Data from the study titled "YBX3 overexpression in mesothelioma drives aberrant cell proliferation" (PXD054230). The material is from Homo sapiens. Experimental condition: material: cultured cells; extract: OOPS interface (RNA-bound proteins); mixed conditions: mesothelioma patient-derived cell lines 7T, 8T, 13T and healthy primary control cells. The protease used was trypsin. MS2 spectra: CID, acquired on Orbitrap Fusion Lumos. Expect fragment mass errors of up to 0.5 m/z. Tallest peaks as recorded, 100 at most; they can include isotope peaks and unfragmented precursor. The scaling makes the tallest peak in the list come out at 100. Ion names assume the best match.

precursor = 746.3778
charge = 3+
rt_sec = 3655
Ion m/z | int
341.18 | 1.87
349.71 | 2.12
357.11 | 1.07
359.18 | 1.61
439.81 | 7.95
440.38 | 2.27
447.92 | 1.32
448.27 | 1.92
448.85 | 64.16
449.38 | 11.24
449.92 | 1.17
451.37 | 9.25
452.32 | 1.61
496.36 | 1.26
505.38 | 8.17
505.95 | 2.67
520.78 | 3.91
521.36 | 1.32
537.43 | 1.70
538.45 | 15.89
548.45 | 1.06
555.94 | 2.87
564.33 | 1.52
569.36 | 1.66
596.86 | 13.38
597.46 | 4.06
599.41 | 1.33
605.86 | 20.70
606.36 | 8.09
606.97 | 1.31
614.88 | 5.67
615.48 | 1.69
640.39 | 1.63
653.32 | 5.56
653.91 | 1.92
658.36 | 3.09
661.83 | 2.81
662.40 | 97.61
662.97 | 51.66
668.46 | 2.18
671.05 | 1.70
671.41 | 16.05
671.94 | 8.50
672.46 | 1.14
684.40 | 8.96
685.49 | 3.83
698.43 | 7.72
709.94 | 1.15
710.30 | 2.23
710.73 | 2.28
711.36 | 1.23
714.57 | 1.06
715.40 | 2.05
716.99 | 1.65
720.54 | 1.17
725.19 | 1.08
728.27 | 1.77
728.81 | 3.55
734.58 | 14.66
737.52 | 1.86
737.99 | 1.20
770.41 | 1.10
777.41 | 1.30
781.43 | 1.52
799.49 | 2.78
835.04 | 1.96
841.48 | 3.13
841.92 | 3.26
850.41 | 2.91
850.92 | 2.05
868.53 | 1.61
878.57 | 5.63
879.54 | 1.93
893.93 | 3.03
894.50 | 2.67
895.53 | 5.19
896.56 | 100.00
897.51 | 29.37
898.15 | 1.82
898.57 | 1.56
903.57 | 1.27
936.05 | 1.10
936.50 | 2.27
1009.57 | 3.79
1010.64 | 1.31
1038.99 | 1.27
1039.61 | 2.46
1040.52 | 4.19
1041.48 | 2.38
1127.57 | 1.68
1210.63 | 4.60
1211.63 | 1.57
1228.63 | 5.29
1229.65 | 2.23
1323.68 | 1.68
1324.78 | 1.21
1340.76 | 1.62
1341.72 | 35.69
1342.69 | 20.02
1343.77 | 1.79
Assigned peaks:
- 451.37: y(1)
- 538.45: y(2)
- 698.43: y(3)
- 349.71: y(3)²⁺
- 799.49: y(4)
- 896.56: y(5)
- 448.85: y(5)²⁺
- 1009.57: y(6)
- 505.38: y(6)²⁺
- 684.40: b(3)
- 1040.52: b(7)
- 520.78: b(7)²⁺
- 1228.63: b(9)
- 614.88: b(9)²⁺
- 1341.72: b(10)
- 671.41: b(10)²⁺
- 893.93: b(14)²⁺
- 878.57: y(5)-H2O
- 1210.63: b(9)-H2O
- 605.86: b(9)-H2O²⁺
- 662.40: b(10)-H2O²⁺
- 841.48: b(13)-H2O²⁺
- 452.32: y(1) isotope
- 879.54: y(5)-H2O isotope
- 897.51: y(5) isotope
- 1010.64: y(6) isotope
- 1041.48: b(7) isotope
- 1211.63: b(9)-H2O isotope
- 1229.65: b(9) isotope
- 1342.69: b(10) isotope
Best candidate: (+304.21)-TYDPSGDSTLPTC(+57.02)SK(+304.21), secure
Elemental formula: C83[13C]14H155N19[15N]4O34S
Theoretical neutral mass: 2236.1179 Da
Mass error: -2.8 ppm
Explained intensity: 67%
Bonds covered: 8 of 14
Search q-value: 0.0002
Protein match: Nucleolar protein 58 (NOP58, Q9Y2X3)
Protein positions: 427-441
Residues the ladder does not order: T1-D3, P4-D7, S8-T9